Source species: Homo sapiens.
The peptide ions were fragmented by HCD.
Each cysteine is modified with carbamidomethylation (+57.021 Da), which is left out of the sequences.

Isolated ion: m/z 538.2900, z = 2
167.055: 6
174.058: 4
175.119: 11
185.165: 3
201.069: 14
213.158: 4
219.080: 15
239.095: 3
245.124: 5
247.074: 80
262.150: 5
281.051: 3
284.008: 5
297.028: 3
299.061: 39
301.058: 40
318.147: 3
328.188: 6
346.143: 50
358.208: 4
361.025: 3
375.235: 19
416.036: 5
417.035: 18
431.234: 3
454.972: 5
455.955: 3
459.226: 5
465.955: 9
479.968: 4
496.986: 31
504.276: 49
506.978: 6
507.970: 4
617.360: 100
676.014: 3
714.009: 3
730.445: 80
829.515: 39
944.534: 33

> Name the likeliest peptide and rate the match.
#1 MDVLLEISR, probability 0.90

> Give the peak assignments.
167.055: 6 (unassigned)
174.058: 4 (unassigned)
175.119: 11 (y1)
185.165: 3 (internal-VL-CO)
201.069: 14 (unassigned)
213.158: 4 (internal-VL)
219.080: 15 (a2)
239.095: 3 (unassigned)
245.124: 5 (y2-NH3)
247.074: 80 (b2)
262.150: 5 (y2)
281.051: 3 (unassigned)
284.008: 5 (unassigned)
297.028: 3 (unassigned)
299.061: 39 (unassigned)
301.058: 40 (unassigned)
318.147: 3 (a3)
328.188: 6 (internal-DVL)
346.143: 50 (b3)
358.208: 4 (y3-NH3)
361.025: 3 (unassigned)
375.235: 19 (y3)
416.036: 5 (unassigned)
417.035: 18 (unassigned)
431.234: 3 (a4)
454.972: 5 (unassigned)
455.955: 3 (unassigned)
459.226: 5 (b4)
465.955: 9 (unassigned)
479.968: 4 (unassigned)
496.986: 31 (unassigned)
504.276: 49 (y4)
506.978: 6 (unassigned)
507.970: 4 (unassigned)
617.360: 100 (y5)
676.014: 3 (unassigned)
714.009: 3 (unassigned)
730.445: 80 (y6)
829.515: 39 (y7)
944.534: 33 (y8)